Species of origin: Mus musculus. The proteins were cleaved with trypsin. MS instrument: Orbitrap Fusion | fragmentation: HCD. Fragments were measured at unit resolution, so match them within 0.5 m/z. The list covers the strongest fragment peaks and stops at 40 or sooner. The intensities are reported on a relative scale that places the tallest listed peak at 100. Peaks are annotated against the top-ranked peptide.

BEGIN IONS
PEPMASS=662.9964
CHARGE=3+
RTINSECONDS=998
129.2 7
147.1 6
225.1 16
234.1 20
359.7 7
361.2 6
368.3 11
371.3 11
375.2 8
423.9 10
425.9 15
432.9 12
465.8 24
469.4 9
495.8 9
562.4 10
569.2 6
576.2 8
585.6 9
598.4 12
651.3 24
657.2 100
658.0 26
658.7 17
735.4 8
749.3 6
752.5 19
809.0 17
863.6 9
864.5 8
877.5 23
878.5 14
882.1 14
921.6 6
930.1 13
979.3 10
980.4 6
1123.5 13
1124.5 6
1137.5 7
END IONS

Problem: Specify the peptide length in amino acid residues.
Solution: A total of 18 residues.

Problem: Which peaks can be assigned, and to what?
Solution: 657.2 is precursor-H2O+++ | 877.5 is b16++ | 234.1 is y2+ | 752.5 is b14++ | 809.0 is b15++ | 225.1 is b2+ | 425.9 is b8++ | 882.1 is y16++ | 1123.5 is b11+ | 598.4 is y5+ | 432.9 is y7++ | 371.3 is y3+ | 368.3 is y6++ | 562.4 is b11++ | 979.3 is y8+ | 495.8 is b10-H2O++ | 585.6 is b16+++ | 469.4 is b9++ | 375.2 is b7++ or b11+++ | 735.4 is y6+ | 129.2 is y1-H2O+ | 1137.5 is y10+ | 749.3 is b7+ | 147.1 is y1+ | 1124.5 is b11+ iso1 | 980.4 is y8+ iso1

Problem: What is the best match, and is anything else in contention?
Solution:
* SHGRTPLTSADEHNIHSK (99%)

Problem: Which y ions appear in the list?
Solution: y1, y2, y3, y5, y6, y7, y8, y10 and y16.

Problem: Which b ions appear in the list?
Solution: b2, b7, b8, b9, b11, b14, b15 and b16.

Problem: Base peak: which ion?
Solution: It is precursor-H2O+++ at m/z 657.2: the whole peptide after loss of water.